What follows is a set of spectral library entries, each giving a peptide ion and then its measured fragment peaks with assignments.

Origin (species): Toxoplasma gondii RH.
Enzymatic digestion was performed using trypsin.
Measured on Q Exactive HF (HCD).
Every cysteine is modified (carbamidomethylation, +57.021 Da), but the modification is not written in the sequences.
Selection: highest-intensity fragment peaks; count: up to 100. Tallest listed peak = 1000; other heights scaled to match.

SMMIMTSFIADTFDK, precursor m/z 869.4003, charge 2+
120.081 159 (Imm-F)
129.103 122 (y1-H2O)
130.087 42 (y1-NH3)
136.076 118
137.458 43
143.082 355
146.210 47
147.113 72 (y1)
148.416 47
169.135 47
183.149 63
191.086 400 (a2)
194.823 46
211.144 52
212.103 63
217.138 363 (int. MI-CO)
219.080 1000 (b2)
219.103 92
230.113 83
233.095 85 (int. MT)
236.719 47
243.573 47
245.132 148 (int. MI)
257.096 56
262.140 107 (y2)
263.088 62 (int. MM)
305.100 173
318.143 67
325.185 69
350.121 704 (b3)
388.142 50
409.212 69 (y3)
411.620 45
417.982 48
435.208 58 (a4)
445.198 77 (b4-H2O)
463.206 127 (b4)
510.256 323 (y4)
580.276 62
625.284 176 (y5)
635.301 52
696.323 297 (y6)
749.152 51
751.168 190
809.409 225 (y7)
884.530 72
885.525 138
956.476 208 (y8)
1043.506 199 (y9)
1095.651 125
1144.558 323 (y10)
1257.583 100 (y11-H2O)
1275.599 376 (y11)
1388.667 165 (y12)
1394.781 81
Certainty: 99%

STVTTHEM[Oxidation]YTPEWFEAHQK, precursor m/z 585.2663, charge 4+
161.092 675 (a2)
171.076 268 (b2-H2O)
173.129 441
174.094 85
175.119 249
183.113 166
183.148 79
184.169 260
185.092 88
187.109 80
189.087 531 (b2)
197.130 77
199.108 410
199.181 105
200.139 177
201.123 233
215.139 180
220.221 1000
220.249 801
227.102 638
228.134 224
230.077 100
237.123 92
240.135 108
241.083 80
242.150 112
247.106 90
257.161 164 (y2-H2O)
258.145 320 (y2-NH3)
266.124 183
270.144 208 (b3-H2O)
275.172 186 (y2)
281.123 82
284.186 303
288.204 203
301.189 102
322.149 93 (int. TTH-H2O)
337.161 120 (int. AHQ)
338.144 90 (int. EAH)
340.163 94 (int. TTH)
343.161 125
380.191 142 (y6 2+)
385.271 152
388.253 82
412.230 356 (y3)
413.182 172 (int. PEW)
414.255 99
414.749 75
445.203 94
454.149 248
464.722 169 (y7-NH3 2+)
467.211 100
469.204 143 (int. TTHE)
470.302 85
483.268 362 (y4)
485.208 92
485.361 100
534.737 93
537.272 101
568.273 192
568.767 105
602.383 100
612.309 583 (y5)
613.291 122
660.236 94
670.373 254
671.390 106
715.305 230
722.356 110
742.353 97 (y6-NH3)
749.394 124
759.382 764 (y6)
760.374 357
779.297 159
827.494 351
828.475 162
862.342 149
878.377 123
879.375 134
880.354 157
881.366 181
897.386 132
927.499 125
942.518 243
945.460 602 (y7)
961.408 198
979.414 157
1025.452 141
1056.546 139
1074.508 179 (y8)
1154.506 96
1171.557 618 (y9)
1173.542 121
1205.513 118
Certainty: 98%

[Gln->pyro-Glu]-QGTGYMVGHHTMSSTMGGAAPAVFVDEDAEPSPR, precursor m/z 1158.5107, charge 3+
268.166 113 (int. PAV)
275.305 89
327.127 107 (b4)
387.237 110
456.256 445 (y4)
462.199 106 (a5)
490.194 274 (b5)
621.234 143 (b6)
656.339 175 (y6)
685.783 123 (b13 2+)
720.293 119 (b7)
761.812 186
762.317 210
770.819 258 (b15-H2O 2+)
873.858 159 (b17 2+)
884.862 95
900.401 333 (y8)
902.360 285 (b18 2+)
902.863 437 (b18 2+ M+1)
937.870 284 (b19 2+)
938.387 209
973.912 225
1015.432 301 (y9)
1016.448 158
1017.435 114
1051.428 96 (b10)
1106.448 94
1114.505 273 (y10)
1153.486 99
1261.571 553 (y11)
1360.634 314 (y12)
1431.667 152 (y13)
1528.729 1000 (y14)
1530.712 236
1599.735 122 (y15)
1874.754 136 (b19)
1945.787 216 (b20)
1946.765 159
2057.195 106
2079.797 103
3285.894 115
Certainty: 99%